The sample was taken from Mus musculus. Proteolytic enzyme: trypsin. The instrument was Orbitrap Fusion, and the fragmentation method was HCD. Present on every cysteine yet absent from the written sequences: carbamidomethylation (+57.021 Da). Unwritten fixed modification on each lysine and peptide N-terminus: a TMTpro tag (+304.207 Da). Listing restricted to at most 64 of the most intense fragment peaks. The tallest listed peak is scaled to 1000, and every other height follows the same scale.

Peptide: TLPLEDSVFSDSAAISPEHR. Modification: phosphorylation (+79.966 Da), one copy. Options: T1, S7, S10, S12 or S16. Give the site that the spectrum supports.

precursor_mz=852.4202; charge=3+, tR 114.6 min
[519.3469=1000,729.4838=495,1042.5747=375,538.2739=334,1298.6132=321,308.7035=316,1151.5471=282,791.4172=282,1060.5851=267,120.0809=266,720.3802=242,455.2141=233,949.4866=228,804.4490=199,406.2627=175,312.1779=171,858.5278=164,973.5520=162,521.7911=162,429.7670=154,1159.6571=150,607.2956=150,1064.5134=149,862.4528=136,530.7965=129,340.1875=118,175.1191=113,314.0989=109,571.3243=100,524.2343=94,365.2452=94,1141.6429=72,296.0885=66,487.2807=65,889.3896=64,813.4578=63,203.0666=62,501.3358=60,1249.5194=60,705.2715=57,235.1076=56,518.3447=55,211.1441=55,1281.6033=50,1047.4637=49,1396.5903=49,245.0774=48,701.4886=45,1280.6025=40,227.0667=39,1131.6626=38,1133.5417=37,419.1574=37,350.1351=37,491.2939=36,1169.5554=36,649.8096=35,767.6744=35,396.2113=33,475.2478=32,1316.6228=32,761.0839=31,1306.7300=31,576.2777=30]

The modified site is S16, giving TLPLEDSVFSDSAAIS(ph)PEHR. Localization to S16 is in line with y5 at 705.2715 and y7 at 889.3896; localization to S12 is not. A fit to y9^2 at 524.2343, y5 at 705.2715 and y7 at 889.3896 is obtained with S16 and not with S10. Compatible with y9^2 at 524.2343, b7 at 1060.5851 and b8 at 1159.6571: S16. Not compatible: S7.

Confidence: secure
Fragment matches: [(175.1191, "y1 +R"), (312.1779, "y2 +H"), (538.2739, "y4 +PE"), (705.2715, "y5 +S(ph)"), (889.3896, "y7 +AI"), (1047.4637, "y9 +SA"), (524.2343, "y9^2"), (1249.5194, "y11 +SD"), (1396.5903, "y12 +F"), (406.2627, "b1 +T"), (519.3469, "b2 +L"), (729.4838, "b4 +PL"), (858.5278, "b5 +E"), (973.5520, "b6 +D"), (1060.5851, "b7 +S"), (1159.6571, "b8 +V"), (1306.7300, "b9 +F"), (607.2956, "y5-98"), (720.3802, "y6-98"), (791.4172, "y7-98"), (396.2113, "y7-98^2"), (862.4528, "y8-98"), (949.4866, "y9-98"), (475.2478, "y9-98^2"), (1064.5134, "y10-98"), (1151.5471, "y11-98"), (576.2777, "y11-98^2"), (1298.6132, "y12-98"), (649.8096, "y12-98^2"), (501.3358, "b2-18"), (1042.5747, "b7-18"), (1141.6429, "b8-18"), (701.4886, "a4"), (1131.6626, "a8"), (203.0666, "int DS"), (211.1441, "int LP"), (227.0667, "int ED-18"), (235.1076, "int FS"), (245.0774, "int ED"), (340.1875, "int PLE"), (350.1351, "int FSD"), (455.2141, "int PLED"), (120.0809, "Imm-F")]